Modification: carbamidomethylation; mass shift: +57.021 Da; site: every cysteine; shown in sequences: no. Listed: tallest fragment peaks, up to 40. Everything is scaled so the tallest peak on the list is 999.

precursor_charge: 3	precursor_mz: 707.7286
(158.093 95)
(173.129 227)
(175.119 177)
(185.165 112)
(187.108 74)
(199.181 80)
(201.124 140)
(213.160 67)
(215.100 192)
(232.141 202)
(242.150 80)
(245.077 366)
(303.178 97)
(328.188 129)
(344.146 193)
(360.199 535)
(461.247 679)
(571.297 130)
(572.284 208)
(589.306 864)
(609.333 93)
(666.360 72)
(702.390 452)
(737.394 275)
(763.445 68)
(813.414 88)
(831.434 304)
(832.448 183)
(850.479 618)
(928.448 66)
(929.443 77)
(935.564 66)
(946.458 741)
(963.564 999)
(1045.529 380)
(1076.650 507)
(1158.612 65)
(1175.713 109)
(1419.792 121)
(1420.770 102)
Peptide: SLSLAHGALLIVDEIQTGAGR
Confidence: 99%
Mods: none
Elemental formula: C92H157N27O30
Monoisotopic mass: 2120.1590 Da
Precursor mass error: +2.4 ppm
Intensity explained: 92%
Backbone bonds with an ion: 16 of 20
Precursor neutral mass: 2120.164 Da
Annotated peaks:
(158.093 95) [y1-NH3]
(173.129 227) [a2]
(175.119 177) [y1]
(185.165 112) [internal-IV-CO]
(187.108 74) [?]
(199.181 80) [?]
(201.124 140) [b2]
(213.160 67) [internal-IV]
(215.100 192) [?]
(232.141 202) [y2]
(242.150 80) [internal-IQ]
(245.077 366) [internal-DE]
(303.178 97) [y3]
(328.188 129) [internal-IVD]
(344.146 193) [internal-VDE]
(360.199 535) [y4]
(461.247 679) [y5]
(571.297 130) [y6-H2O]
(572.284 208) [y6-NH3]
(589.306 864) [y6]
(609.333 93) [b6]
(666.360 72) [b7]
(702.390 452) [y7]
(737.394 275) [b8]
(763.445 68) [?]
(813.414 88) [?]
(831.434 304) [y8]
(832.448 183) [?]
(850.479 618) [b9]
(928.448 66) [y9-H2O]
(929.443 77) [y9-H2O+i]
(935.564 66) [a10]
(946.458 741) [y9]
(963.564 999) [b10]
(1045.529 380) [y10]
(1076.650 507) [b11]
(1158.612 65) [y11]
(1175.713 109) [b12]
(1419.792 121) [b14]
(1420.770 102) [?]

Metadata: Sample: Microbacterium sp. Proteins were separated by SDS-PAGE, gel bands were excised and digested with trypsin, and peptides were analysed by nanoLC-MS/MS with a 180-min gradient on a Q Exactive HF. The sample: strain: HG3. The proteins were cleaved with trypsin. Measurements were performed with Q Exactive HF as the instrument.